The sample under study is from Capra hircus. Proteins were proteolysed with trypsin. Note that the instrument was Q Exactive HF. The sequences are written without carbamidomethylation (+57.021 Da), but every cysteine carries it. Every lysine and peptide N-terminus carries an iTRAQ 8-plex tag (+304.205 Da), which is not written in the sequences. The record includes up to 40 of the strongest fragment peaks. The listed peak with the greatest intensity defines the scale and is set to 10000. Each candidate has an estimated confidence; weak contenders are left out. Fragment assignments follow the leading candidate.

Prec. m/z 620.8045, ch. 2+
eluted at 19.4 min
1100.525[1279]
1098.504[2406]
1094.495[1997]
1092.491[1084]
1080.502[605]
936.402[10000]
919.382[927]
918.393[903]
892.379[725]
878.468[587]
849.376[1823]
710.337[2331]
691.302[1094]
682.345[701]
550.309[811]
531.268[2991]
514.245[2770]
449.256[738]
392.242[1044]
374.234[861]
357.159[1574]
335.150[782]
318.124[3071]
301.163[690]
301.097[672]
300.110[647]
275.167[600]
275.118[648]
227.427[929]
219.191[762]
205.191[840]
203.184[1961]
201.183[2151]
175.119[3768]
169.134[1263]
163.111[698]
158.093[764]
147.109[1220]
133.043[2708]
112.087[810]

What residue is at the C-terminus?
Arginine [R].

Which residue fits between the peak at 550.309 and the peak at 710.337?
Difference 160.028, in line with cysteine (C) with carbamidomethylation (residue mass 160.031).

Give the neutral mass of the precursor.
Neutral mass: 1239.594 Da; formula: (m/z − 1.00728) × 2.

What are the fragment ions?
  175.119 y(1) +R
  335.150 y(2) +C
  531.268 y(4) +PV
  691.302 y(5) +C
  849.376 y(7) +GT
  392.242 b(1) +S
  550.309 b(3) +GT
  710.337 b(4) +C
  158.093 y(1)-NH3
  318.124 y(2)-NH3
  514.245 y(4)-NH3
  682.345 a(4)
  357.159 internal CPV
  112.087 immonium R-NH3
  133.043 immonium C(cam)

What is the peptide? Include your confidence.
SGTCPVCR
Match confidence: confident

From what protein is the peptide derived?
RING-type E3 ubiquitin transferase (PJA2, A0A452E087), residues 669 to 676 (other genes whose proteins hold it: 6).

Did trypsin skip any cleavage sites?
Count: 0.

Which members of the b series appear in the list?
b1, b3 and b4.

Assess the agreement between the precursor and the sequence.
A theoretical m/z of 620.8076 puts the error at -5.0 ppm.